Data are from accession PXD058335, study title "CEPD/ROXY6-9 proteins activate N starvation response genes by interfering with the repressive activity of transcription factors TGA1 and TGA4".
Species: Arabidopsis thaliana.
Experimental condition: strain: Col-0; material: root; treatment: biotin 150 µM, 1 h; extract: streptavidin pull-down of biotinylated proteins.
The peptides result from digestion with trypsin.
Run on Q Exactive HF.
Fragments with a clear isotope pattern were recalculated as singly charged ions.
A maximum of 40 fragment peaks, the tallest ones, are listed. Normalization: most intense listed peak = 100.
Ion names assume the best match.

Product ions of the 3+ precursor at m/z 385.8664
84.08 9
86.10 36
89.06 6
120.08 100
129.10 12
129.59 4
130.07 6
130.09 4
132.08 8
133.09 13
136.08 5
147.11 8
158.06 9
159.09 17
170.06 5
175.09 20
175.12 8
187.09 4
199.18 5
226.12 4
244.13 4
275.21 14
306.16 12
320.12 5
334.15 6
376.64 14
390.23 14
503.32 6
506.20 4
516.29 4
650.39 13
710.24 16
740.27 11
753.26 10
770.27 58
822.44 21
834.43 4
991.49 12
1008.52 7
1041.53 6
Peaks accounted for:
mz,ion
147.11,y1
275.21,y2
390.23,y3
503.32,y4
650.39,y5
822.44,y7
1008.52,y8
334.15,b2
506.20,b4
129.10,y1-H2O
130.09,y1-NH3
129.59,y2-NH3 2+
991.49,y8-NH3
306.16,a2
244.13,int(DK)
320.12,int(GDF)
84.08,immonium K-NH3
86.10,immonium L/I
120.08,immonium F
159.09,immonium W
Possible peptides:
1. FWGDFIDKK [0.99]
Calculated monoisotopic mass: 1154.5760 Da
Matched intensity: 59%
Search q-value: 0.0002
Stretches of unproven order: G3-D4